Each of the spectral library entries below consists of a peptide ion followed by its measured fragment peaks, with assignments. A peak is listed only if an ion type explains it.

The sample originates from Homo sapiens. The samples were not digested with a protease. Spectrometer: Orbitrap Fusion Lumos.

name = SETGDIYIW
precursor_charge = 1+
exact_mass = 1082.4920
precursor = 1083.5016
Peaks
136.076 : 195 immonium Y
205.097 : 160 y1
217.081 : 379 b2
256.093 : 87 internal-TGD-H2O
274.103 : 999 internal-TGD
286.139 : 94 internal-GDI
318.129 : 151 b3
318.180 : 90 y2
357.139 : 89 b4-H2O
387.186 : 172 internal-TGDI
392.180 : 72 internal-DIY
472.166 : 801 b5-H2O
490.176 : 470 b5
575.268 : 245 a6
585.249 : 349 b6-H2O
603.261 : 195 b6
748.317 : 135 b7-H2O
766.323 : 101 b7
How sure: 0.99

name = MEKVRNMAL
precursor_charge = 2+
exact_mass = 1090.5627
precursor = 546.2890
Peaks
132.102 : 18 y1
203.139 : 19 y2
233.095 : 54 a2
261.090 : 47 b2
488.253 : 17 b4
604.323 : 55 y5
703.391 : 102 y6
758.398 : 39 b6
814.462 : 12 y7-NH3
831.487 : 309 y7
889.437 : 98 b7
932.482 : 104 a8
942.521 : 20 y8-H2O
960.468 : 150 b8
960.526 : 85 y8
1091.568 : 999 precursor
How sure: 0.99

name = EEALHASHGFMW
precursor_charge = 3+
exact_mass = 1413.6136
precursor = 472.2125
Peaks
110.071 : 19 immonium H
120.081 : 94 immonium F
159.091 : 146 immonium W
187.086 : 14 y1-H2O
205.097 : 168 y1
231.097 : 24 a2
241.081 : 24 b2-H2O
259.093 : 12 b2
312.118 : 17 b3-H2O
330.129 : 11 b3
336.137 : 25 y2
562.261 : 50 b5-H2O
633.300 : 19 b6-H2O
720.330 : 31 b7-H2O
847.405 : 24 a8
857.389 : 263 b8-H2O
875.402 : 40 b8
904.427 : 38 a9
914.410 : 999 b9-H2O
932.422 : 279 b9
1051.494 : 216 a10
1061.479 : 520 b10-H2O
1079.492 : 130 b10
1192.516 : 22 b11-H2O
1267.563 : 18 y11-H2O
How sure: 0.99

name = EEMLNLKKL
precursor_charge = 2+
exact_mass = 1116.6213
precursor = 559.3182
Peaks
104.053 : 26 immonium M
132.102 : 28 y1
231.097 : 101 a2
241.081 : 63 b2-H2O
242.185 : 18 y2-H2O
259.092 : 134 b2
260.196 : 127 y2
341.216 : 16 internal-LNL
356.228 : 18 internal-NLK
359.173 : 30 internal-MLN
364.753 : 14 y6++
370.279 : 18 y3-H2O
372.121 : 109 b3-H2O
388.291 : 62 y3
390.131 : 60 b3
472.258 : 18 internal-MLNL
484.322 : 41 internal-NLKK
485.204 : 38 b4-H2O
501.376 : 54 y4
598.390 : 36 y5-NH3
599.248 : 43 b5-H2O
615.417 : 177 y5
617.258 : 23 b5
712.332 : 67 b6-H2O
728.505 : 143 y6
730.339 : 14 b6
859.541 : 393 y7
968.521 : 33 b8-H2O
970.571 : 45 y8-H2O
986.530 : 239 b8
988.579 : 58 y8
1117.625 : 999 precursor
How sure: 0.99

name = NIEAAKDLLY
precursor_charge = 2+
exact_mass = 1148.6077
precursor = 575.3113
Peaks
102.055 : 32 immonium E
136.076 : 330 immonium Y
173.092 : 31 internal-EA-CO
182.081 : 511 y1
200.139 : 999 a2
201.086 : 52 internal-EA
201.123 : 59 internal-DL-CO
215.139 : 35 internal-IE-CO
228.134 : 297 b2
229.118 : 36 internal-DL
243.133 : 51 internal-IE
295.165 : 95 y2
357.176 : 99 b3
357.213 : 30 internal-KDL
470.297 : 73 internal-KDLL
499.249 : 28 b5
566.802 : 203 precursor-NH3++
610.319 : 61 b6-NH3
651.376 : 74 y5
722.407 : 71 y6
793.444 : 258 y7
855.455 : 395 b8
904.474 : 217 y8-H2O
922.486 : 687 y8
968.544 : 136 b9
How sure: 0.99